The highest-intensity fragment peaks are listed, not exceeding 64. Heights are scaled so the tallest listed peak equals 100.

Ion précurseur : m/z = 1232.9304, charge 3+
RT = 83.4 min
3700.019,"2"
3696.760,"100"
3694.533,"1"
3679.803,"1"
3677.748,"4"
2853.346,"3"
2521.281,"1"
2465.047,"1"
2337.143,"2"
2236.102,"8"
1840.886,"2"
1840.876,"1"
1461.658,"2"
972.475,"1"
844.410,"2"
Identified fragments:
  844.410 y8
  972.475 y9
  1461.658 b14
  1840.886 y17
  2236.102 y21
  2337.143 y22
  2521.281 y24
  2853.346 b27
  3696.760 p
Candidate: GSDKDTQELSDALTPGQLPLLEDSDVQPGDEALSR
Est. probability: 0.60
Alternatives: another sequence or form (confidence 0.40)
Measured neutral mass: 3695.769 Da

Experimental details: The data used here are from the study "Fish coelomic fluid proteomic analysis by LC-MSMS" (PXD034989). Cleavage enzyme: trypsin. The measurements were made on timsTOF Pro.